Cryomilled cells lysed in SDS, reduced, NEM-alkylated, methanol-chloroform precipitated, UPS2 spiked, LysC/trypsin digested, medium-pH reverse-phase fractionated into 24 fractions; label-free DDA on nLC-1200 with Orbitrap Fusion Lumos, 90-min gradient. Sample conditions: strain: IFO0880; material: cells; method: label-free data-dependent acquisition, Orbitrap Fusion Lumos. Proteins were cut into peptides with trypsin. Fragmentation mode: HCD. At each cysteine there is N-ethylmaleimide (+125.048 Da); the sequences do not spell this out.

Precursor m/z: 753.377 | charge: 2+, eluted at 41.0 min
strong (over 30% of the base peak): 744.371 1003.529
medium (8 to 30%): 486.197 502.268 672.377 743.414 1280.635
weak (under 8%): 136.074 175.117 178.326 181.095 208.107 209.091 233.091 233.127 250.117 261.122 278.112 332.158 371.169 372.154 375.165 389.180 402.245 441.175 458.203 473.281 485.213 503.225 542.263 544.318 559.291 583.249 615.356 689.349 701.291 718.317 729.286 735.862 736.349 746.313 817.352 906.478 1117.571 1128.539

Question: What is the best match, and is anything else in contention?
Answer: QPYNPYAGAAAQVR - near certain

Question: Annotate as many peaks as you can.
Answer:
136.074	Y immonium
175.117	y1
208.107	b2-H2O
209.091	b2-NH3
233.127	int PY-CO
250.117	int YN-CO
261.122	int PY
278.112	int YN
332.158	int PYA
371.169	b3-H2O
372.154	b3-NH3
375.165	int PYN
389.180	b3
402.245	y3
473.281	y4
485.213	b4-H2O
486.197	b4-NH3
502.268	y10++
503.225	b4
544.318	y5
559.291	y11++
583.249	b5-NH3
615.356	y6
672.377	y7
689.349	y13++
743.414	y8
744.371	precursor-H2O++
746.313	b6-NH3
817.352	b7-NH3
906.478	y9
1003.529	y10
1117.571	y11
1280.635	y12

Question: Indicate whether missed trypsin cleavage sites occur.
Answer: Missed cleavages: none.

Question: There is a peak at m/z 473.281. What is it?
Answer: m/z 473.281 corresponds to y4, i.e. the last 4 residues (AQVR), charge 1+.